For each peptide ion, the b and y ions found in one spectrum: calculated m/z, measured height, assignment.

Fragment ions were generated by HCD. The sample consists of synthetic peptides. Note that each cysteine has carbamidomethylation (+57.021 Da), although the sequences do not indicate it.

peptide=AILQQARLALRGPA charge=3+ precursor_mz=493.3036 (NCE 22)
185.1284	14	b2
244.1292	1	y3
298.2125	3	b3
391.2376	1	b7^2
400.2303	1	y4
427.2720	1	y8^2
447.7796	1	b8^2
462.7905	4	y9^2
483.2982	1	b9^2
513.3143	2	y5
526.8198	9	y10^2
554.3297	1	b5
584.3515	1	y6
590.8491	25	y11^2
625.3668	1	b6
646.4015	1	b12^2
647.3911	100	y12^2
697.4355	1	y7
703.9332	2	y13^2
781.4679	1	b7

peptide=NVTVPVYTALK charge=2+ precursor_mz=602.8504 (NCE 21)
147.1128	1	y1
214.1186	66	b2
260.1969	1	y2
315.1663	13	b3
331.2340	1	y3
414.2347	11	b4
432.2816	1	y4
445.7709	1	y8^2
496.2948	1	y9^2
511.2875	1	b5
545.8290	2	y10^2
595.3450	1	y5
610.3559	1	b6
694.4134	1	y6
791.4662	100	y7
890.5346	17	y8
991.5823	98	y9
1090.6506	1	y10

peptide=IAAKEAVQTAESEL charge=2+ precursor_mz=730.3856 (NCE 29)
132.1019	23	y1
185.1284	59	b2
256.1656	15	b3
261.1445	31	y2
342.2080	1	b7^2
348.1765	54	y3
384.2605	12	b4
406.2372	27	b8^2
456.7611	56	b9^2
477.2191	19	y4
492.2797	32	b10^2
513.3031	24	b5
556.8010	42	b11^2
584.3402	61	b6
600.3170	20	b12^2
638.3250	2	y12^2
649.3039	14	y6
664.8383	4	b13^2
673.8436	1	y13^2
683.4086	100	b7
777.3625	19	y7
811.4672	69	b8
876.4309	3	y8
912.5149	41	b9
983.5520	40	b10
1112.5946	46	b11
1199.6266	19	b12
1204.6056	4	y11
1275.6427	11	y12
1328.6692	8	b13
1346.6798	5	y13

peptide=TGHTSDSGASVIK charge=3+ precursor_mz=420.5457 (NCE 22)
147.1128	23	y1
159.0764	3	b2
180.1363	1	y3^2
223.6523	12	y4^2
242.6112	3	b5^2
259.1708	12	y5^2
260.1969	29	y2
287.6816	6	y6^2
296.1353	9	b3
300.1246	33	b6^2
331.1976	22	y7^2
343.6407	24	b7^2
359.2653	17	y3
372.1514	11	b8^2
388.7111	1	y8^2
397.1830	5	b4
407.6699	6	b9^2
446.2973	100	y4
451.1859	3	b10^2
484.2150	10	b5
517.3344	49	y5
551.2804	1	y11^2
574.3559	88	y6
579.7911	9	y12^2
599.2420	39	b6
661.3879	32	y7
686.2740	10	b7
743.2955	31	b8
776.4149	5	y8
814.3326	8	b9
863.4469	1	y9
901.3646	3	b10
1000.4330	2	b11

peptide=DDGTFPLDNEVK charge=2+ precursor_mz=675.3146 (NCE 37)
147.1128	16	y1
231.0612	89	b2
246.1812	21	y2
288.0826	44	b3
375.2238	6	y3
389.1303	24	b4
407.7189	22	y7^2
481.2531	2	y8^2
489.2667	30	y4
536.1987	1	b5
604.2937	27	y5
717.3777	17	y6
814.4305	100	y7
961.4989	19	y8
1062.5466	1	y9
1119.5681	1	y10

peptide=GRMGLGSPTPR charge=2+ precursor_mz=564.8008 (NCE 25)
175.1190	79	y1
214.1299	36	b2
272.1717	29	y2
458.2395	29	y9^2
470.2722	47	y4
536.2900	38	y10^2
614.3256	42	y6
659.3293	33	b7
727.4097	18	y7
784.4312	35	y8
857.4298	76	b9
915.4717	100	y9

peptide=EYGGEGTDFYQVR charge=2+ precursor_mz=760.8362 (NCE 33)
175.1190	34	y1
274.1874	21	y2
293.1132	7	b2
350.1347	3	b3
402.2459	30	y3
407.1561	5	b4
536.1987	1	b5
565.3093	43	y4
712.3777	69	y5
809.2948	1	b8
827.4046	49	y6
928.4523	26	y7
985.4738	100	y8
1114.5164	15	y9
1171.5378	19	y10
1228.5593	63	y11
1391.6227	1	y12

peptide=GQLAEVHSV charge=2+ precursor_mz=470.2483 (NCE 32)
118.0863	3	y1
186.0873	100	b2
205.1183	5	y2
299.1714	12	b3
321.1663	1	y6^2
342.1772	56	y3
377.7083	1	y7^2
441.2456	18	y4
570.2882	18	y5
641.3253	47	y6
754.4094	35	y7

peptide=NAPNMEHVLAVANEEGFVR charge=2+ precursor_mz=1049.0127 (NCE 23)
175.1190	8	y1
478.2773	8	y4
528.2235	2	b5
607.3198	2	y5
657.2661	5	b6
736.3624	2	y6
794.3250	8	b7
850.4053	9	y7
893.3934	29	b8
921.4424	25	y8
956.4727	100	y17^2
991.9913	8	y18^2
1006.4775	20	b9
1020.5109	18	y9
1077.5146	13	b10
1091.5480	19	y10
1176.5830	19	b11
1204.6321	27	y11
1247.6201	3	b12
1303.7004	7	y12
1361.6631	2	b13
1440.7594	10	y13

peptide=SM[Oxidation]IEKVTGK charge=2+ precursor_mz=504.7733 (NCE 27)
147.1128	16	y1
204.1343	22	y2
235.0747	63	b2
305.1819	24	y3
348.1588	14	b3
387.7396	14	y7^2
403.2098	1	b7^2
404.2504	12	y4
461.2573	24	y8^2
477.2014	10	b4
532.3453	22	y5
605.2963	3	b5
661.3879	48	y6
704.3647	12	b6
774.4720	100	y7
805.4124	10	b7
862.4339	6	b8

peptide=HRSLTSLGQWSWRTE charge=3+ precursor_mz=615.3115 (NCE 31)
148.0604	31	y1
249.1081	6	y2
294.1673	3	b2
298.1692	6	b5^2
339.6639	4	y5^2
341.6852	28	b6^2
381.1993	2	b3
398.2272	24	b7^2
405.2092	17	y3
426.7379	28	b8^2
432.7036	7	y6^2
490.7672	52	b9^2
494.2834	5	b4
496.7329	2	y7^2
583.8069	13	b10^2
591.2885	37	y4
595.3311	10	b5
627.3229	10	b11^2
678.3206	100	y5
682.3631	28	b6
795.4471	22	b7
798.4131	6	b13^2
852.4686	32	b8
864.3999	80	y6
980.5272	32	b9
992.4584	12	y7
1049.4799	27	y8

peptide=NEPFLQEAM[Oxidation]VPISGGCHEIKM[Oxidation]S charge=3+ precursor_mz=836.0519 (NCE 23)
244.0928	100	b2
253.0853	15	y2
341.1456	24	b3
381.1802	25	y3
488.2140	10	b4
489.2126	6	y8^2
494.2643	11	y4
561.2393	10	y10^2
601.2980	25	b5
666.3077	69	y12^2
715.8420	17	y13^2
729.3566	17	b6
760.3658	7	y6
789.3597	23	y14^2
824.8782	26	y15^2
858.3992	17	b7
889.3995	41	y16^2
953.4288	34	y17^2
1009.9708	37	y18^2
1034.4393	14	y9
1076.4717	10	b9
1083.5050	11	y19^2
1121.4714	19	y10
1132.0314	62	y20^2
1175.5402	15	b10
1331.6083	59	y12
1430.6766	10	y13
1648.7491	8	y15
1883.8414	6	b17

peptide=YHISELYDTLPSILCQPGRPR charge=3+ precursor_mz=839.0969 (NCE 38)
175.1190	6	y1
272.1717	11	y2
291.6772	1	y5^2
301.1295	100	b2
414.2136	20	b3
492.2638	2	y8^2
501.2456	2	b4
548.8058	2	y9^2
582.3470	8	y5
592.3218	1	y10^2
630.2882	3	b5
640.8483	19	y11^2
697.3903	5	y12^2
710.4056	2	y6
743.3723	3	b6
747.9141	33	y13^2
805.4276	5	y14^2
870.4363	3	y7
886.9592	9	y15^2
906.4356	2	b7
943.5013	9	y16^2
983.5203	3	y8
1008.0226	4	y17^2
1051.5386	23	y18^2
1096.6044	1	y9
1108.0806	16	y19^2
1122.5596	1	b19^2
1176.6101	1	y20^2
1183.6365	2	y10
1280.6892	14	y11
1393.7733	1	y12

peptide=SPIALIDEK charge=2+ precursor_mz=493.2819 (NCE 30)
147.1128	53	y1
185.0921	47	b2
276.1554	33	y2
298.1761	21	b3
369.2133	23	b4
391.1823	24	y3
449.7658	54	y8^2
504.2664	23	y4
617.3505	35	y5
688.3876	100	y6
801.4716	49	y7